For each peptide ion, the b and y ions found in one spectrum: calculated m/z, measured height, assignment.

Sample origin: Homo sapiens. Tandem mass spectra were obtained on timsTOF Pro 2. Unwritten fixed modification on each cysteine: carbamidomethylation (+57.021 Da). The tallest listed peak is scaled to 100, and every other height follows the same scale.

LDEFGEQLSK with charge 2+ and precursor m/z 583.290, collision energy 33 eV
229.118,100 (b2)
347.229,55 (y3)
358.161,33 (b3)
475.287,59 (y4)
505.229,36 (b4)
562.251,29 (b5)
604.330,25 (y5)
661.352,25 (y6)
691.293,14 (b6)
808.420,48 (y7)
819.352,23 (b7)
932.436,16 (b8)
937.463,72 (y8)
1052.490,52 (y9)

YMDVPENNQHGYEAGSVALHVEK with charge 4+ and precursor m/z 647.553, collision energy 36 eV
276.155,59 (y2)
295.111,50 (b2)
348.706,34 (y6++)
375.224,45 (y3)
398.240,100 (y7++)
410.138,92 (b3)
505.785,64 (y10++)
509.206,36 (b4)
512.283,31 (y4)
625.367,25 (y5)
643.267,53 (b11++)
680.349,80 (y13++)
696.404,77 (y6)
795.472,42 (y7)
824.838,42 (b14++)
882.504,46 (y8)
926.950,38 (y17++)
939.526,49 (y9)
991.472,50 (y18++)
1010.563,30 (y10)
1039.998,59 (y19++)
1139.605,13 (y11)
1285.527,32 (b11)
1302.669,30 (y12)
1359.690,19 (y13)

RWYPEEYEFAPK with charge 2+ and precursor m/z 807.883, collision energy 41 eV
244.166,86 (y2)
315.203,60 (y3)
462.271,57 (y4)
506.251,41 (b3)
591.314,57 (y5)
732.346,43 (b5)
754.377,46 (y6)
861.389,100 (b6)
1024.452,54 (b7)
1109.515,26 (y9)
1153.495,35 (b8)
1272.578,52 (y10)
1300.563,41 (b9)
1371.600,53 (b10)

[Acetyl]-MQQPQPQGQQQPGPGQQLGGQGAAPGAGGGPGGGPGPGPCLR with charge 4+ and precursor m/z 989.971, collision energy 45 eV
302.117,5 (b2)
427.221,75 (y8++)
430.175,38 (b3)
527.228,40 (b4)
545.286,46 (y4)
561.280,42 (y12++)
589.790,11 (y13++)
618.301,14 (y14++)
646.812,43 (y15++)
655.287,18 (b5)
699.361,15 (y6)
752.340,38 (b6)
759.368,100 (y18++)
794.886,36 (y19++)
853.435,14 (y8)
858.915,39 (y21++)
910.456,46 (y9)
922.945,66 (y22++)
967.478,31 (y10)
1024.499,34 (y11)
1065.478,20 (b9)
1121.552,32 (y12)
1164.567,53 (y27++)
1178.573,24 (y13)
1193.537,10 (b10)
1235.595,16 (y14)
1292.616,32 (y15)
1321.595,26 (b11)
1382.670,5 (y32++)
1517.728,5 (y18)

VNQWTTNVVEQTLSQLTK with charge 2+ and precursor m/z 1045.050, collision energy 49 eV
248.160,45 (y2)
342.177,100 (b3)
361.245,35 (y3)
489.303,41 (y4)
528.257,60 (b4)
576.335,77 (y5)
629.304,43 (b5)
689.419,29 (y6)
730.352,15 (b6)
790.467,52 (y7)
844.395,56 (b7)
918.525,39 (y8)
943.463,82 (b8)
1042.532,50 (b9)
1047.568,37 (y9)
1146.636,44 (y10)
1171.574,15 (b10)
1245.705,28 (y11)
1299.633,20 (b11)
1359.748,35 (y12)
1460.796,8 (y13)
1513.765,5 (b13)
1561.843,30 (y14)
1600.797,22 (b14)

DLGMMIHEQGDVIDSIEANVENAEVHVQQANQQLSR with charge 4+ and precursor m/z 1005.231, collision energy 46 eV
286.140,31 (b3)
417.180,31 (b4)
503.294,33 (y4)
528.236,62 (b9++)
548.221,24 (b5)
614.260,57 (b11++)
631.352,30 (y5)
654.842,31 (y11++)
661.305,15 (b6)
663.794,73 (b12++)
704.376,55 (y12++)
720.336,39 (b13++)
745.395,31 (y6)
768.898,34 (y13++)
777.850,30 (b14++)
798.364,22 (b7)
804.416,25 (y14++)
816.432,22 (y7)
821.366,31 (b15++)
861.438,24 (y15++)
877.908,30 (b16++)
925.959,100 (y16++)
927.406,18 (b8)
942.429,27 (b17++)
944.491,36 (y8)
975.493,70 (y17++)
977.948,23 (b18++)
1032.515,59 (y18++)
1034.969,30 (b19++)
1055.465,14 (b9)
1068.033,45 (y19++)
1072.549,33 (y9)
1084.504,37 (b20++)
1112.486,28 (b10)
1132.554,85 (y20++)
1171.618,12 (y10)
1189.096,21 (y21++)
1227.513,30 (b11)
1232.612,45 (y22++)
1290.126,19 (y23++)
1308.677,15 (y11)
1326.582,9 (b12)
1346.668,33 (y24++)
1396.202,3 (y25++)
1407.745,16 (y12)
1439.666,21 (b13)
1554.693,33 (b14)

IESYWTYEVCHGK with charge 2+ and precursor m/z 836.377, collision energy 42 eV
341.193,66 (y3)
729.335,70 (y6)
892.398,100 (y7)
993.446,60 (y8)
1072.462,33 (b8)
1179.525,43 (y9)

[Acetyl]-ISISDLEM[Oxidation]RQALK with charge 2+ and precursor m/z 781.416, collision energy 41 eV
243.134,94 (b2)
356.218,79 (b3)
443.250,89 (b4)
459.293,8 (y4)
891.472,100 (y7)
1004.556,41 (y8)
1103.540,36 (b9)
1119.583,27 (y9)
1206.615,53 (y10)
1319.699,54 (y11)

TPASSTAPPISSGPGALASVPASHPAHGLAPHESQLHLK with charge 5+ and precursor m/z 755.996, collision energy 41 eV
270.145,77 (b3)
397.256,84 (y3)
444.209,100 (b5)
510.340,33 (y4)
544.796,87 (y9++)
545.257,50 (b6)
580.315,70 (y10++)
616.294,73 (b7)
713.346,38 (b8)
725.430,65 (y6)
733.897,76 (y13++)
769.415,60 (y14++)
817.942,80 (y15++)
854.473,50 (y7)
923.483,53 (b10)
1010.515,67 (b11)
1014.032,57 (y19++)
1088.585,21 (y9)
1097.547,53 (b12)
1107.082,41 (y21++)
1142.601,49 (y22++)
1154.569,25 (b13)
1159.622,39 (y10)
1199.143,39 (y23++)
1537.823,52 (y14)

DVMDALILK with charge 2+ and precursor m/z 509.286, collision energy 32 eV
215.103,21 (b2)
260.197,52 (y2)
373.281,45 (y3)
461.170,23 (b4)
486.365,21 (y4)
532.207,26 (b5)
557.402,21 (y5)
645.291,14 (b6)
672.429,37 (y6)
758.375,17 (b7)
803.470,100 (y7)

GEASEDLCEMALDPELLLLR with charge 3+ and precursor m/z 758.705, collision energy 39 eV
345.140,34 (b4)
401.287,32 (y3)
427.279,48 (y7++)
484.792,22 (y8++)
514.371,51 (y4)
589.210,33 (b6)
627.455,42 (y5)
702.294,28 (b7)
756.498,51 (y6)
786.910,29 (y13++)
843.452,50 (y14++)
853.551,100 (y7)
862.325,9 (b8)
900.965,21 (y15++)
968.578,77 (y8)
991.367,66 (b9)
1081.662,40 (y9)
1122.408,25 (b10)
1152.699,40 (y10)
1193.445,25 (b11)
1283.739,21 (y11)
1306.529,19 (b12)
1412.782,25 (y12)
1421.556,4 (b13)